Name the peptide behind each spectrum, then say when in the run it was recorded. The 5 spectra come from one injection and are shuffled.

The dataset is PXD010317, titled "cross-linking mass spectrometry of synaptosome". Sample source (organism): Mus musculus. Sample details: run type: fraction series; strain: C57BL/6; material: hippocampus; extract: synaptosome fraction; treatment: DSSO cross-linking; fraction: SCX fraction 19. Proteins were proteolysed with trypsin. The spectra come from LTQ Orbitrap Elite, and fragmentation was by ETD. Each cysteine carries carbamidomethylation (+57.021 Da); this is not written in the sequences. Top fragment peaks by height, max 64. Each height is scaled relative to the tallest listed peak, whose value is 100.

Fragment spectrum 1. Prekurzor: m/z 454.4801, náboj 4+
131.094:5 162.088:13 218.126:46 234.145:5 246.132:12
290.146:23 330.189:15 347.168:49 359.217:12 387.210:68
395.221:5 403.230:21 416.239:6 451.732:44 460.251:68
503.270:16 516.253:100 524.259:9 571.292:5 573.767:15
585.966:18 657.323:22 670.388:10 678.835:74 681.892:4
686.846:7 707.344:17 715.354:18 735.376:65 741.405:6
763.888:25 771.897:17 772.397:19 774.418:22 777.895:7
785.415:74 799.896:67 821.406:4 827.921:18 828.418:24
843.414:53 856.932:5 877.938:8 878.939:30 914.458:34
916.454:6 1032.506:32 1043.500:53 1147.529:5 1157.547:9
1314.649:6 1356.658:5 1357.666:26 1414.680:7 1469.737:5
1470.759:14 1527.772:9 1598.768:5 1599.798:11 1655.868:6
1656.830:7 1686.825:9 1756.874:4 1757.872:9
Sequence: SGQLGLPDEENRRESK (confidence 0.99)
Assigned peaks: z1 (131.094), c2 (162.088), z2 (218.126), y2 (234.145), c3 (290.146), z5^2 (330.189), z3 (347.168), z6^2 (387.210), c4 (403.230), z7^2 (451.732), c5 (460.251), z4 (503.270), z8^2 (516.253), z15^3 (571.292), z9^2 (573.767), c12^2 (657.323), c7 (670.388), z11^2 (678.835), z12^2 (707.344), c13^2 (735.376), z13^2 (763.888), z6+H (774.418), c8 (785.415), c14^2 (799.896), z14^2 (827.921), z14^2 13C (828.418), c15^2 (843.414), c9 (914.458), z8+H (1032.506), c10 (1043.500), z9+H (1147.529), c11 (1157.547), z11 (1356.658), z11+H (1357.666), c13 (1469.737), z13+H (1527.772)
Eluted at 52.7 min

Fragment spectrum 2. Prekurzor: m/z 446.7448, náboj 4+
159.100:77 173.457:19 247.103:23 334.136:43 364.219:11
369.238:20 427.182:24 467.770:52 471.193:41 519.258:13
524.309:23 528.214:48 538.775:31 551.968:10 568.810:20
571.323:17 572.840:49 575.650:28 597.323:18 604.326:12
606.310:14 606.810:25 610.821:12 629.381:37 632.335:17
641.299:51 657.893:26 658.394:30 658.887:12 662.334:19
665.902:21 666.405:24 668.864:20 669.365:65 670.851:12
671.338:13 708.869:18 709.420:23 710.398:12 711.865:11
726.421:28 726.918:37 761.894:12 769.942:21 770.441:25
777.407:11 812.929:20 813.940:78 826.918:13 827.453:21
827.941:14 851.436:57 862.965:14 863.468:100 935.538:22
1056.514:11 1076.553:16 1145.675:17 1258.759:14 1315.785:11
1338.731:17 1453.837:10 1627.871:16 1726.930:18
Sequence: NDSHGLLPQPRPSIPR (confidence 0.99)
Assigned peaks: z1 (159.100), c2 (247.103), c3 (334.136), z3 (369.238), z8^2 (467.770), c4 (471.193), c5 (528.214), c10^2 (538.775), z15^3 (551.968), z10^2 (572.840), z11^2 (629.381), c6 (641.299), z12^2 (657.893), z12^2 13C (658.394), c13^2 (708.869), z6 (709.420), z13^2 (726.421), z13^2 13C (726.918), z14^2 (769.942), z14^2 13C (770.441), c15^2 (813.940), z15^2 (827.453), c8 (851.436), z8+H (935.538), c10 (1076.553), z10+H (1145.675), z11+H (1258.759), z12+H (1315.785)
Eluted at 75.0 min

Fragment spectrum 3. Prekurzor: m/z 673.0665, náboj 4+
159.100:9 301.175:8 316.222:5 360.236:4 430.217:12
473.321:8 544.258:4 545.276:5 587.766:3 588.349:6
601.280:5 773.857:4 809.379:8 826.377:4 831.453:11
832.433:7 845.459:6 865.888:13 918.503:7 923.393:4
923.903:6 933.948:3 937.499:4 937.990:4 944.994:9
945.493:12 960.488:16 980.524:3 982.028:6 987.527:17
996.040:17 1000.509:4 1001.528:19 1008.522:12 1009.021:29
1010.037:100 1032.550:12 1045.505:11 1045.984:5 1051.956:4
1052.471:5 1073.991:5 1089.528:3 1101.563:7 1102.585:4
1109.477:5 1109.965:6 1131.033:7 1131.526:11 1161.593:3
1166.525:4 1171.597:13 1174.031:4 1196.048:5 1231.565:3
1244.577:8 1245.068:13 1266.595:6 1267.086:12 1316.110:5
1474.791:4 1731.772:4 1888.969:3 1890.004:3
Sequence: SVRLDAWDEAQVEFMASHGNEAAR (confidence 0.99)
Assigned peaks: z1 (159.100), z3 (301.175), c3 (360.236), z4 (430.217), c4 (473.321), z5 (544.258), c9^2 (545.276), z11^2 (587.766), c5 (588.349), z6 (601.280), z8+H (826.377), c7 (845.459), z16^2 (865.888), z17^2 (923.393), z17^2 13C (923.903), c8 (960.488), c18^2 (1045.505), z19^2 (1051.956), c19^2 (1073.991), c9 (1089.528), z20^2 (1109.477), c20^2 (1131.033), c20^2 13C (1131.526), c23^2 (1266.595), c23^2 13C (1267.086), z16+H (1731.772)
Eluted at 118.4 min

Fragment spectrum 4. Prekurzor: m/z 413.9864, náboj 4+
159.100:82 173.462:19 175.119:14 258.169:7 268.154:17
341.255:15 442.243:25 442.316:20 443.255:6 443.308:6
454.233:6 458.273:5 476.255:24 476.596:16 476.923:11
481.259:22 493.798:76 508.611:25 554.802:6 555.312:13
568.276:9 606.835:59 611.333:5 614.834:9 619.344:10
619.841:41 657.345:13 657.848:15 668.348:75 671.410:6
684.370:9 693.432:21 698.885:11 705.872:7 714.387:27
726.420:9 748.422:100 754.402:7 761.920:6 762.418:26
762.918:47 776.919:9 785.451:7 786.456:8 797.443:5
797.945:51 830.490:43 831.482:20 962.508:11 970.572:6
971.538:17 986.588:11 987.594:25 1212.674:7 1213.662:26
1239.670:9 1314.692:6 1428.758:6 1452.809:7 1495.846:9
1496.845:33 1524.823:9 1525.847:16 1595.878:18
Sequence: LLPTGPPHREPSPVR (confidence 0.99)
Assigned peaks: z1 (159.100), y1 (175.119), z2 (258.169), c3 (341.255), y4 (458.273), z8^2 (481.259), c9^2 (493.798), z14^3 (508.611), z12^2 (657.345), z12^2 13C (657.848), z6 (668.348), y6 (684.370), c7 (693.432), c13^2 (698.885), z13^2 (705.872), c14^2 (748.422), z14^2 (762.418), z14^2 13C (762.918), c8 (830.490), c9 (986.588), c11 (1212.674), z12+H (1314.692), c14 (1495.846), z14+H (1524.823)
Eluted at 56.6 min

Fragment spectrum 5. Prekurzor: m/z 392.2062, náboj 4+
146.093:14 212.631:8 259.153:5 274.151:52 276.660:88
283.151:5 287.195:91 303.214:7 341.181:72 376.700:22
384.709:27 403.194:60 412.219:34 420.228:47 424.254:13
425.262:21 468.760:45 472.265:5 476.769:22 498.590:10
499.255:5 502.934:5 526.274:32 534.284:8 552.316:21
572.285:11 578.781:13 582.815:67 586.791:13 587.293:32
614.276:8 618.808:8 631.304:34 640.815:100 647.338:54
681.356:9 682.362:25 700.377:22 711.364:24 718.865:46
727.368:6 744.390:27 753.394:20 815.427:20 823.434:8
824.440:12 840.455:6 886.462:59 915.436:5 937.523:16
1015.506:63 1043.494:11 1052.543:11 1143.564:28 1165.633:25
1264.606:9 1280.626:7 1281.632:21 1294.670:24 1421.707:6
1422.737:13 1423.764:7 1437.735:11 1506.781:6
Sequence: QQELDLAAEQHRK (confidence 0.99)
Assigned peaks: c1 (146.093), z3^2 (212.631), c2 (274.151), z4^2 (276.660), z2 (287.195), y2 (303.214), z5^2 (341.181), z6^2 (376.700), c3 (403.194), z7^2 (412.219), z3 (424.254), z3+H (425.262), z8^2 (468.760), z9^2 (526.274), z4 (552.316), z10^2 (582.815), c5 (631.304), c11^2 (640.815), z11^2 (647.338), z5 (681.356), z5+H (682.362), z12^2 (711.364), c12^2 (718.865), c6 (744.390), c7 (815.427), z7 (823.434), z7+H (824.440), c8 (886.462), z8+H (937.523), c9 (1015.506), z9+H (1052.543), c10 (1143.564), z10+H (1165.633), c11 (1280.626), z11+H (1294.670), z12+H (1422.737)
Eluted at 48.1 min